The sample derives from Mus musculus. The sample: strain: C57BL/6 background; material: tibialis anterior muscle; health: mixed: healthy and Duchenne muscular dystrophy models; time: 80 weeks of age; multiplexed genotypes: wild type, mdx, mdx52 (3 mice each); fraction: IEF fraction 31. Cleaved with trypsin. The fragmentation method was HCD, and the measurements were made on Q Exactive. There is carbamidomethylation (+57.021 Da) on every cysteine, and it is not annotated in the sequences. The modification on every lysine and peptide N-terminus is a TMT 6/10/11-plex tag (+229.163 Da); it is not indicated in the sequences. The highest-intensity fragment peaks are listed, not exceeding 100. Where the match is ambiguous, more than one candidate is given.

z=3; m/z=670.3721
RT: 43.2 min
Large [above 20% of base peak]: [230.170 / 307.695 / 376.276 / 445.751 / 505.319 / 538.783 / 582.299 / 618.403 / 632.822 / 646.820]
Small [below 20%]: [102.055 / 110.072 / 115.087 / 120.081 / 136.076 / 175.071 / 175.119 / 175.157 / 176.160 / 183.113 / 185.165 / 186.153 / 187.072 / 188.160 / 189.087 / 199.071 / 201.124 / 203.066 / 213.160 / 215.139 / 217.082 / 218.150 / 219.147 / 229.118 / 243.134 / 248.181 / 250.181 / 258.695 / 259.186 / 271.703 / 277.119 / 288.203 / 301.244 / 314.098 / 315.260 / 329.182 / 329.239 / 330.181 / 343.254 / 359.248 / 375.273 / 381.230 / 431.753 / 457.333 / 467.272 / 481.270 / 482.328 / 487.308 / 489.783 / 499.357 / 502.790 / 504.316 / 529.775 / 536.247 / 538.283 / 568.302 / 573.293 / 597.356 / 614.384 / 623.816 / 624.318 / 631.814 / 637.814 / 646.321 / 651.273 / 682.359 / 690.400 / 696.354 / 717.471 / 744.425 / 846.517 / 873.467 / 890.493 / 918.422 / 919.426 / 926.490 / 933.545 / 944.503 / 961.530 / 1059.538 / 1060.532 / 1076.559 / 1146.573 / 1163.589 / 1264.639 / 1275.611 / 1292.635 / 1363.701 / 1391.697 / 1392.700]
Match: LRDFEADSEVIEK, 99%
Calculated monoisotopic mass: 2008.0883 Da | Precursor error: +3.1 ppm | Bonds covered: 12 of 12 | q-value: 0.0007 | Observed mass: 2008.094 Da
Annotated peaks: imm(E) = 102.06, imm(F) = 120.08, int. DS-CO = 175.07, int. VI-CO = 185.17, int. AD = 187.07, int. SE-CO = 189.09, int. SE-H2O = 199.07, int. EV-CO = 201.12, int. DS = 203.07, int. VI = 213.16, int. IE-CO = 215.14, int. SE = 217.08, int. EV = 229.12, tag ion = 230.17, int. IE = 243.13, b2++ = 250.18, int. FE = 277.12, b3++ = 307.70, a1+ = 315.26, b1+ = 343.25, y1-NH3+ = 359.25, y1+ = 376.28, b4++ = 381.23, b5++ = 445.75, y6++ = 467.27, b6++ = 481.27, b2-NH3+ = 482.33, y2-H2O+ = 487.31, b2+ = 499.36, y2+ = 505.32, b7-H2O++ = 529.78, b7++ = 538.78, b8-H2O++ = 573.29, b8++ = 582.30, b3-NH3+ = 597.36, b3+ = 614.38, y3+ = 618.40, b9-H2O++ = 637.81, b9++ = 646.82, b10++ = 696.35, y4+ = 717.47, b4-NH3+ = 744.43, y5+ = 846.52, b5-NH3+ = 873.47, b5+ = 890.49, y6+ = 933.55, b6-NH3+ = 944.50, b6+ = 961.53, b7-NH3+ = 1059.54, b7+ = 1076.56, b8-NH3+ = 1146.57, b8+ = 1163.59, a9+ = 1264.64, b9-NH3+ = 1275.61, b9+ = 1292.64, a10+ = 1363.70, b10+ = 1391.70, b10+ M+1 = 1392.70